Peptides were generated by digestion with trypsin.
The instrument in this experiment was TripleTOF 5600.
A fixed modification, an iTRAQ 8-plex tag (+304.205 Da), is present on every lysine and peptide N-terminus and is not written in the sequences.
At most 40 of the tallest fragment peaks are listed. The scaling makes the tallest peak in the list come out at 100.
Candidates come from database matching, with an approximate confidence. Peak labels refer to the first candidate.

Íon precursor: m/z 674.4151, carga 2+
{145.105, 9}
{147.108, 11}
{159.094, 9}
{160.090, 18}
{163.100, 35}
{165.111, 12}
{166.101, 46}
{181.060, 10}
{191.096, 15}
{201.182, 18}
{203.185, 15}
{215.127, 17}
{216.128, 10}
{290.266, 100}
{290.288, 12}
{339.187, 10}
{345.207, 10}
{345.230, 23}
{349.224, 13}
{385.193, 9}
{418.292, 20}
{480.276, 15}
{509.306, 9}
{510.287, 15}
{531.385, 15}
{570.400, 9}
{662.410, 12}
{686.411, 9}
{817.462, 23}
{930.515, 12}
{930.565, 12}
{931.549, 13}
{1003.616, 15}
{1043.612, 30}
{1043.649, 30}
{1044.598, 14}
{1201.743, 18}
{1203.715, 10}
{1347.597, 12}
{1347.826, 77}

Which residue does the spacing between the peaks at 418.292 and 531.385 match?
A difference of 113.093 is observed; it matches leucine or isoleucine (L/I), residue mass 113.084.

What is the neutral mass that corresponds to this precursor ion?
1346.816 Da, where the mass equals 2 times (m/z − 1.00728).

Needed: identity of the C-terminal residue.
Residue: arginine (R).

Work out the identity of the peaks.
1347.826,precursor
345.230,y(3)
817.462,y(7)
418.292,b(1)
531.385,b(2)
1003.616,b(6)
662.410,b(3)
686.411,y(6)

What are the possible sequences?
LLMLLDVAR (prob. 98%)

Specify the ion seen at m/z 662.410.
The peak at m/z 662.410 is assigned to b(3), which represents the first 3 residues (LLM), charge 1+.

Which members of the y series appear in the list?
y3, y6 and y7.

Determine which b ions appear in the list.
b1, b2, b3 and b6.

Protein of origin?
Uncharacterized protein (TEU_00010, A0A097QQV5), residues 103 to 111.